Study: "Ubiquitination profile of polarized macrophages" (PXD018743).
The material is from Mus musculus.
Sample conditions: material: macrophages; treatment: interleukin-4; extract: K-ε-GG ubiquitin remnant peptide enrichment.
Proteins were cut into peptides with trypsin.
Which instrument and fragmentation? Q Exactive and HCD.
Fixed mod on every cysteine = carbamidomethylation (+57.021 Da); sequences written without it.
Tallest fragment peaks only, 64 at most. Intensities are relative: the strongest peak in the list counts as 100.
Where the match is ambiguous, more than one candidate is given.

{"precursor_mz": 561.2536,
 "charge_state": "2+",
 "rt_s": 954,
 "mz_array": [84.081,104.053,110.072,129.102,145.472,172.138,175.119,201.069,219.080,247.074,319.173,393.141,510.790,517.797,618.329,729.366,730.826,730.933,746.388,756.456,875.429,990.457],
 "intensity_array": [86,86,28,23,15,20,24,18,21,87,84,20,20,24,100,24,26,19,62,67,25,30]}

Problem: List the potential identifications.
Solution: MDEQGK(gg)GSR, firm

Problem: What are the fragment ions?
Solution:
y1 +R 175.119
y3 +GS 319.173
y5 +GK(gg) 618.329
y6 +Q 746.388
y7 +E 875.429
y8 +D 990.457
b2 +MD 247.074
y6-NH3 729.366
a2 219.080
imm M 104.053

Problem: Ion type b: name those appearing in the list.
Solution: b2.

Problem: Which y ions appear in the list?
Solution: y1, y3, y5, y6, y7 and y8.

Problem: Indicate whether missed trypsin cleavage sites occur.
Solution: Zero missed sites.

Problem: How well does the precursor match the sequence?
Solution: The calculated m/z is 561.2538, so the error is -0.4 ppm.